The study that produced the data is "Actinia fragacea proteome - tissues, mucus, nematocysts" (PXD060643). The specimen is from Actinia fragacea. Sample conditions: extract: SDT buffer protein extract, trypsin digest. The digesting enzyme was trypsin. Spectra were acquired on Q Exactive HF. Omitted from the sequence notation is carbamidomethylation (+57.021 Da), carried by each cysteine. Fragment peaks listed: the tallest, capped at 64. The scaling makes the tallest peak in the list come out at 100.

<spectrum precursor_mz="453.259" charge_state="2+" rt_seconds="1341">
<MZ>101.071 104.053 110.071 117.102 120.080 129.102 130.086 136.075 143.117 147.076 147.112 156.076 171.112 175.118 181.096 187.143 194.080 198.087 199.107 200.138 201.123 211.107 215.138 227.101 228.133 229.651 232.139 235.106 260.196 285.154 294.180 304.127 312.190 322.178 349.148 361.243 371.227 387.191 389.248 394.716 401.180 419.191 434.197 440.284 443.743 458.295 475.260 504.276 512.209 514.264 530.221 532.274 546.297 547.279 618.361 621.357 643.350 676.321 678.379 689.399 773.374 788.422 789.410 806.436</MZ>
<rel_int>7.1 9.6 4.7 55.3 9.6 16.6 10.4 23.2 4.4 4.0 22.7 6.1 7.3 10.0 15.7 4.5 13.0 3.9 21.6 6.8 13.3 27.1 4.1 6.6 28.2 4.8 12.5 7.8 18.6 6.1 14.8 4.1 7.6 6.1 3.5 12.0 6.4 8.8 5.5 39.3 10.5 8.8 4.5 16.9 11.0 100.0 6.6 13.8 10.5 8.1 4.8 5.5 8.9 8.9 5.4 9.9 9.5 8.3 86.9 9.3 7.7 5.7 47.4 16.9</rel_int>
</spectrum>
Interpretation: VQGYPTIK [50%] or VQGYPTLK [50%]
Leucine and isoleucine cannot be told apart here.
Neutral mass: 904.503 Da
Annotated peaks, taking the likeliest candidate: 458.295 y4; 678.379 y6; 789.410 y7-17; 394.716 y7-18(2+); 228.133 b2; 211.107 b2-17; 136.075 Imm-Y; 147.112 y1; 199.107 int. PT; 260.196 y2; 440.284 y4-18; 806.436 y7; 129.102 y1-18; 181.096 int. PT-18; 294.180 int. PTI-18; 361.243 y3; 130.086 y1-17; 621.357 y5; 419.191 int. GYPT; 312.190 int. PTI; 171.112 int. PT-28; 101.071 Imm-Q; 200.138 a2; 285.154 b3; 788.422 y7-18; 229.651 y4(2+); 187.143 int. TI-28; 215.138 int. TI; 349.148 int. QGY